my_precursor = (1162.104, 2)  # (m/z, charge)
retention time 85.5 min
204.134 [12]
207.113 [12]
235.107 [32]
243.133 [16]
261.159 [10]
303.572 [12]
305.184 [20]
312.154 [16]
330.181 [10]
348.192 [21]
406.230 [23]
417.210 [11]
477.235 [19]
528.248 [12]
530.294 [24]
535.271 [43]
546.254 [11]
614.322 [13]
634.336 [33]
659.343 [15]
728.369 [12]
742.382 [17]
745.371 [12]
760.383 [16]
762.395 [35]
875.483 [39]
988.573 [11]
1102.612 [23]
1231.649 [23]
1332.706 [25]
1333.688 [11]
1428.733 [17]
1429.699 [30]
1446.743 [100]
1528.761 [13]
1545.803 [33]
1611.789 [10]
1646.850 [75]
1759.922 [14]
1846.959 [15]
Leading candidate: SFLESLTVNTENLLQVETTGK [99%]
Modifications: none
Molecular formula: C101H167N25O37
Theoretical neutral mass: 2322.1955 Da
Bond coverage: 18 of 20
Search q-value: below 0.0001
Organism: Bos taurus
Annotated peaks:
- y13, 1446.743
- y15, 1646.850
- y5, 535.271
- y8, 875.483
- y7, 762.395
- y14, 1545.803
- y6, 634.336
- b2, 235.107
- y13-17, 1429.699
- y12, 1332.706
- y10, 1102.612
- y4, 406.230
- y11, 1231.649
- b3, 348.192
- y3, 305.184
- b4, 477.235
- y13-18, 1428.733
- b7-18, 760.383
- LE internal, 243.133
- b6-18, 659.343
- y17, 1846.959
- y16, 1759.922
- y14-17, 1528.761
- a2, 207.113
- y7-17, 745.371
- y2, 204.134
- b5-18, 546.254
- y9, 988.573
- b3-18, 330.181
- FL internal, 261.159

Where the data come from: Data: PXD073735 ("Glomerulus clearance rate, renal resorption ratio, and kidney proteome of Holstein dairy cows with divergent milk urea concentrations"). Source organism: Bos taurus. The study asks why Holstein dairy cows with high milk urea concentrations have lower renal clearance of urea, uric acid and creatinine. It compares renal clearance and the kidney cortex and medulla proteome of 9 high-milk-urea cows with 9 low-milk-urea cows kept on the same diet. Conditions of this sample: strain: German Holstein; material: kidney cortex and medulla; medium: total mixed ration, 15% crude protein. Proteolytic enzyme: trypsin. Analysis was carried out on Q Exactive HF.